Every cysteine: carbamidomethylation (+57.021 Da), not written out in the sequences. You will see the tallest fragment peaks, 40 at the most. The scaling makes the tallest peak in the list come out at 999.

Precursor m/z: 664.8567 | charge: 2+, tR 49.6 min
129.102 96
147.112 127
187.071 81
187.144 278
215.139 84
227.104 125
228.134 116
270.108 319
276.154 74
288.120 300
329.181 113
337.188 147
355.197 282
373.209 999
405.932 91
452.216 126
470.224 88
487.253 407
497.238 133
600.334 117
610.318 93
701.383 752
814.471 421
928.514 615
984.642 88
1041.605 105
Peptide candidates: {"EGTLNITLNPEK": "99%"}
Mods: none; Elemental formula: C57H97N15O21; Theoretical neutral mass: 1327.6983 Da; Precursor mass error: +0.4 ppm; Matched intensity: 93%; Precursor neutral mass: 1327.699 Da; Order not shown by the fragments: E1-G2
Annotated peaks: 147.112 y1, 276.154 y2, 373.209 y3, 487.253 y4, 600.334 y5, 701.383 y6, 814.471 y7, 928.514 y8, 1041.605 y9, 187.071 b2, 288.120 b3, 129.102 y1-H2O, 355.197 y3-H2O, 470.224 y4-NH3, 270.108 b3-H2O, 497.238 b5-H2O, 610.318 b6-H2O, 187.144 internal TL-CO, 215.139 internal TL, 227.104 internal PE, 228.134 internal LN, 329.181 internal TLN

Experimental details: Sample conditions: organism: Medusavirus; material: purified virus particles; extract: whole virion proteins, tryptic digest; genome: AP018495. The digest was prepared with trypsin. Acquisition instrument: Q Exactive Plus.